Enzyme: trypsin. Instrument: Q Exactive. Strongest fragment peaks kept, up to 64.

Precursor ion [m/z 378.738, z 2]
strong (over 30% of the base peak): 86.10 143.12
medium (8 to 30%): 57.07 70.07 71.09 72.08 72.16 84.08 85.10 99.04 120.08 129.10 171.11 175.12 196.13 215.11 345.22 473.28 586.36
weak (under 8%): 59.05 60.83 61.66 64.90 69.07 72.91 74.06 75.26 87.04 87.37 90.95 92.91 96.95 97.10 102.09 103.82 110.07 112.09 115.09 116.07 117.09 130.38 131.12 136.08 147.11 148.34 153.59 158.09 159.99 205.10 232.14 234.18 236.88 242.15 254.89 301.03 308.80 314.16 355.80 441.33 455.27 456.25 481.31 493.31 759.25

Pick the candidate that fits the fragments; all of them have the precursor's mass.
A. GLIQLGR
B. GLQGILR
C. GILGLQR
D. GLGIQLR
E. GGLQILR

GLIQLGR, candidate A. The number of matched b and y ions is 6 for A, 3 for B, 4 for C, 3 for D and 1 for E.

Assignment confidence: probable
Fragment ions: 175.12 = y(1), 232.14 = y(2), 345.22 = y(3), 473.28 = y(4), 586.36 = y(5), 171.11 = b(2), 158.09 = y(1)-NH3, 215.11 = y(2)-NH3, 455.27 = y(4)-H2O, 456.25 = y(4)-NH3, 143.12 = a(2), 242.15 = int(IQ), 86.10 = immonium L/I, 112.09 = immonium R-NH3